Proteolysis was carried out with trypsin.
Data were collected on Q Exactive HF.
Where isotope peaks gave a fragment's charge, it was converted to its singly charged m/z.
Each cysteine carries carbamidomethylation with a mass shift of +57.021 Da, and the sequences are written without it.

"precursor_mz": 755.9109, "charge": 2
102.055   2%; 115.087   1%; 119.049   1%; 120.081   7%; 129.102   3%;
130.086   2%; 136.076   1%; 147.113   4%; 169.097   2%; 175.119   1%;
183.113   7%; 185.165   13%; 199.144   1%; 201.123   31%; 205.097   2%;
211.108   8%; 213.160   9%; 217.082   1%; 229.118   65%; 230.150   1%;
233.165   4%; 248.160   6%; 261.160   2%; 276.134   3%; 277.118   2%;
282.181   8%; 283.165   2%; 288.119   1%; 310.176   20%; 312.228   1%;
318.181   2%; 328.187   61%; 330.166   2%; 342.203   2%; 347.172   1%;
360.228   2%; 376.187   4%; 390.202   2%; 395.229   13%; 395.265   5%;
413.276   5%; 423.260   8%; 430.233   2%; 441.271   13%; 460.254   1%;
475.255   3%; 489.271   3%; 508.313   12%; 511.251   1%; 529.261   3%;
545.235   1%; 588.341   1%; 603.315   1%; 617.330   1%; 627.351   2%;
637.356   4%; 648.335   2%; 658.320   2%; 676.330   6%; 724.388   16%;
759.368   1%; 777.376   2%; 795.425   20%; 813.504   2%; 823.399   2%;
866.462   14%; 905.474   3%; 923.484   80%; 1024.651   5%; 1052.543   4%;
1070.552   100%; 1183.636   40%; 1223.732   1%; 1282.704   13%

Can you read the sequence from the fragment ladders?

From precursor m/z 755.9109 and charge 2+, the neutral mass comes to 1509.807 Da.

y ladder as read from the C-terminus, with water plus a proton (19.018) as the base:
y1 147.113: +128.095 = K
y2 248.160: +101.047 = T
y3 395.229: +147.069 = F
y4 508.313: +113.084 = L/I
y5 637.356: +129.043 = E
y6 724.388: +87.032 = S
y7 795.425: +71.037 = A
y8 866.462: +71.037 = A
y9 923.484: +57.022 = G
y10 1070.552: +147.068 = F
y11 1183.636: +113.084 = L/I
y12 1282.704: +99.068 = V
From the last y ion to the whole peptide (MH+): 228.11 = perhaps D + L/I, or E + V, or M + P (order unknown)

Stepping through the b ions from the N-terminus, beginning from a proton (1.007):
b2 229.118: +228.111 = perhaps D + L/I, or E + V, or M + P (order unknown)
b3 328.187: +99.069 = V
b4 441.271: +113.084 = L/I
b5 588.341: +147.070 = F

Result: {228.111}VLFGAASELFTK, incomplete where a mass is shown. Any L could be I.

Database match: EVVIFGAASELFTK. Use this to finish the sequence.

The gap of 228.111 is EV, calculated 228.111.
The whole peptide comes to 1509.808 Da, against 1509.807 measured.

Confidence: 99%
Peak annotations: 1070.55 y_10 | 923.48 y_9 | 229.12 b_2 | 328.19 b_3 | 1183.64 y_11 | 201.12 a_2 | 795.43 y_7 | 310.18 b_3-H2O | 724.39 y_6 | 866.46 y_8 | 441.27 b_4 | 185.17 internal VI-CO | 395.23 y_3 | 1282.70 y_12 | 508.31 y_4 | 213.16 internal VI | 211.11 b_2-H2O | 423.26 b_4-H2O | 120.08 imm F | 248.16 y_2 | 413.28 a_4 | 233.17 internal IF-CO | 637.36 y_5 | 1052.54 y_10-H2O | 147.11 y_1 | 129.10 y_1-H2O | 905.47 y_9-H2O | 276.13 internal FGA | 261.16 internal IF | 330.17 internal SEL | 102.06 a_1 | 390.20 internal ELF | 205.10 internal FG | 318.18 internal IFG | 360.23 internal VIF | 130.09 y_1-NH3 | 627.35 b_6-H2O | 230.15 y_2-H2O | 347.17 internal FGAA | 199.14 internal VV | 588.34 b_5 | 217.08 internal SE | 312.23 internal VVI | 288.12 internal ASE